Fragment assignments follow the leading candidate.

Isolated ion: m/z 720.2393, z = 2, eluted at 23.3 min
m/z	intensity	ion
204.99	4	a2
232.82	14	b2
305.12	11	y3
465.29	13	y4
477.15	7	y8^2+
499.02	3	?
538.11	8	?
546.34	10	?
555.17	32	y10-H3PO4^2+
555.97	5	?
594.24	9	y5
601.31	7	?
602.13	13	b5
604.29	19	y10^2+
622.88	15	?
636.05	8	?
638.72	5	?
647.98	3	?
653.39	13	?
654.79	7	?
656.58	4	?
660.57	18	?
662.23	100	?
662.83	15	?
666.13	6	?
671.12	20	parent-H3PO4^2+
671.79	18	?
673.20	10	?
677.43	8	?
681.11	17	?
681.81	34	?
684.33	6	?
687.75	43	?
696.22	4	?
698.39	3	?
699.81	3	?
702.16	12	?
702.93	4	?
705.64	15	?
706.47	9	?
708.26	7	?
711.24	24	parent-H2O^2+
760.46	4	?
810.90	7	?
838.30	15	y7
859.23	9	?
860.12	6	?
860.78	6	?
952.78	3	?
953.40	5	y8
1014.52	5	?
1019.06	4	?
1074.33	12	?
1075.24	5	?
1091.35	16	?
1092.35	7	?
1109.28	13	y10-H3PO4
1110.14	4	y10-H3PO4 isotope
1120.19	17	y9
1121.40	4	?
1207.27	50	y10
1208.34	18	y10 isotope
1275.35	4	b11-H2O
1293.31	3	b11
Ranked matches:
#1 TMSS(ph)DDEEC(cam)SAK (prob. 0.70)
#2 TMS(ph)SDDEEC(cam)SAK (prob. 0.30)
These differ only in where the modification sits.
Neutral mass: 1438.464 Da

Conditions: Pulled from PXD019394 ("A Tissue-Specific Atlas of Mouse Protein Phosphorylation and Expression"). The biological material was derived from Mus musculus. Experimental condition: run type: fraction series; material: testis; extract: phosphopeptides, SCX-IMAC enrichment; fraction: 4. Digestion enzyme: trypsin. Mass spectrometer: LTQ Orbitrap. Fragmentation method: CID. The fragment scans are low resolution (about ±0.5 m/z).